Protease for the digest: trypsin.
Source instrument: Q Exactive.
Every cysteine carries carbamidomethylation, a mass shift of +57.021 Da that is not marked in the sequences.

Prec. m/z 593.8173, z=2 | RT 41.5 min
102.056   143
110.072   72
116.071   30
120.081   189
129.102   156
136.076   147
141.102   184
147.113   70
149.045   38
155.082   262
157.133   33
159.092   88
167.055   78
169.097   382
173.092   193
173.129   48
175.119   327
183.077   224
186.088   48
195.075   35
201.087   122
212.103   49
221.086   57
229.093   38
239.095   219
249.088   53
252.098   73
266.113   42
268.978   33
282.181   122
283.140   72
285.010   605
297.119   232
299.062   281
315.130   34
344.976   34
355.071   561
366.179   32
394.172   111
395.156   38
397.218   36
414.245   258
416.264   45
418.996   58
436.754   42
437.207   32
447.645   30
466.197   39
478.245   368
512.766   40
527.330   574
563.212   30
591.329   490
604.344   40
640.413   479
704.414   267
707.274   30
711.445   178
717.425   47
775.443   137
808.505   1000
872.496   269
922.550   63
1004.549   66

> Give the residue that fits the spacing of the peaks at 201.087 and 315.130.
Spacing 114.043 -> asparagine (N), residue mass 114.043.

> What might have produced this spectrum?
1. EANPAILGM(ox)VR - confident, 99%

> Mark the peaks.
  175.119 y1
  478.245 y4
  591.329 y5
  704.414 y6
  775.443 y7
  872.496 y8
  436.754 y8 2+
  201.087 b2
  315.130 b3
  414.245 y4-CH4SO
  527.330 y5-CH4SO
  640.413 y6-CH4SO
  808.505 y8-CH4SO
  922.550 y9-CH4SO
  183.077 b2-H2O
  297.119 b3-H2O
  394.172 b4-H2O
  395.156 b4-NH3
  466.197 b5-NH3
  102.056 a1
  173.092 a2
  282.181 int. PAI
  283.140 int. ANP

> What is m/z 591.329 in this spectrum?
Ion y5 is the peak at m/z 591.329: the last 5 residues (LGMVR), charge 1+.

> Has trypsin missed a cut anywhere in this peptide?
No missed cleavages.

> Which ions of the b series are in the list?
b2 and b3.

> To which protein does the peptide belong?
Large ribosomal subunit protein uL30 (rpmD, A0A0B7GX54, Treponema phagedenis), residues 39 to 49.